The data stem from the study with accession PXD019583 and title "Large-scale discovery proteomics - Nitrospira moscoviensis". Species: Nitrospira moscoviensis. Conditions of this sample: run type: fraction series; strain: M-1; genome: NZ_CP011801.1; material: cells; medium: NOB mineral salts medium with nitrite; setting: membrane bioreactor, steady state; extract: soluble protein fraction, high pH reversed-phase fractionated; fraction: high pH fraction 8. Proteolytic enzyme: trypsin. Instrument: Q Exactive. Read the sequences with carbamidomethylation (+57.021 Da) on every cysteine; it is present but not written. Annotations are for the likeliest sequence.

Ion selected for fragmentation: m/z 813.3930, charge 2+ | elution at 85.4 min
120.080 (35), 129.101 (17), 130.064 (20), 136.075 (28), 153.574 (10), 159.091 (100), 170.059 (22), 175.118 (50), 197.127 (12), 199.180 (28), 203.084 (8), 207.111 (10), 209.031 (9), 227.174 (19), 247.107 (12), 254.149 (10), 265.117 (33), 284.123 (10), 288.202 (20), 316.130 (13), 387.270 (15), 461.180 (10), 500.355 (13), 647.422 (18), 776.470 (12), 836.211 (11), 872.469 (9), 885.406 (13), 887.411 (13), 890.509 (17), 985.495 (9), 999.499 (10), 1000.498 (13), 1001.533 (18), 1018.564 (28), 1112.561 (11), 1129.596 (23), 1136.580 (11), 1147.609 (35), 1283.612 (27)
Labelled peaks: 175.118 -> y1 +R, 288.202 -> y2 +I, 387.270 -> y3 +V, 500.355 -> y4 +L, 647.422 -> y5 +F, 776.470 -> y6 +E, 890.509 -> y7 +N, 1018.564 -> y8 +Q, 1147.609 -> y9 +E, 1001.533 -> y8-17, 1129.596 -> y9-18, 461.180 -> b3-18, 265.117 -> a2, 316.130 -> int WE, 120.080 -> immonium F, 136.075 -> immonium Y, 159.091 -> immonium W
Putative peptide: EYWEQNEFLVIR
Certainty: 90%
Modified residues: none
Calculated mass: 1624.7886 Da
Error: -10.5 ppm
Matched intensity: 60%
Measured neutral mass: 1624.771 Da